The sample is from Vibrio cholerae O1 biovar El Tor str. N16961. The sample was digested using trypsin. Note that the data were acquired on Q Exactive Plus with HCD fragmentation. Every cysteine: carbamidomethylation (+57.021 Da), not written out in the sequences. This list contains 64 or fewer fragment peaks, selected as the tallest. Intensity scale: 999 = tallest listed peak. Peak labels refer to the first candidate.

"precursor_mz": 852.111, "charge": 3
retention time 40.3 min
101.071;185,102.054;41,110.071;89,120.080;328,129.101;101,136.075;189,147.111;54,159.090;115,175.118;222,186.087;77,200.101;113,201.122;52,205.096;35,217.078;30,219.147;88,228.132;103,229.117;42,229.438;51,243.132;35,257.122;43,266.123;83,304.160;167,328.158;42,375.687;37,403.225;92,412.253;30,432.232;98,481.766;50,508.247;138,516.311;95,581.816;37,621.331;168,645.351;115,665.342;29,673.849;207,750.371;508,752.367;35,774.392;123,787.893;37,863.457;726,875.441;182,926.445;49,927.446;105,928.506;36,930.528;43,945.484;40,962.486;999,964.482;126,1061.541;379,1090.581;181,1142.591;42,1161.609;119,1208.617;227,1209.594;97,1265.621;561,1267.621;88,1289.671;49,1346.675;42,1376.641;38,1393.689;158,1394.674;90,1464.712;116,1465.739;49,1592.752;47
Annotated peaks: y1 = 175.118, y2 = 304.160, y3 = 403.225, y4 = 516.311, y5 = 645.351, y6 = 774.392, y7 = 875.441, y9 = 1061.541, y10 = 1208.617, y11 = 1265.621, y12 = 1393.689, y13 = 1464.712, b2 = 266.123, b4 = 508.247, b5 = 621.331, b6 = 750.371, b6 2+ = 375.687, b7 = 863.457, b7 2+ = 432.232, b8 2+ = 481.766, b9 = 1090.581, b10 = 1161.609, b11 = 1289.671, b12 2+ = 673.849, y12-NH3 = 1376.641, y14-H2O 2+ = 787.893, b8-NH3 = 945.484, b12-NH3 2+ = 665.342, int QG = 186.087, int QA = 200.101, int VE-CO = 201.122, int GF = 205.096, int VQ = 228.132, int VE = 229.117, int EI = 243.132, int AQG = 257.122, int QAQ = 328.158, int LVQA = 412.253, imm Q = 101.071, imm E = 102.054, imm H = 110.071, imm F = 120.080
Match: HQEIIELVQAQGFVSTEELVER
Reliability: 0.99
Monoisotopic mass: 2553.3075 Da; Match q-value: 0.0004; Protein: Transcriptional regulator, DeoR family (VC_A0940, Q9KL10); Species: Vibrio cholerae; Neutral mass: 2553.311 Da; Residues whose order the peaks leave open: H1-Q2, E3-I4, V14-S15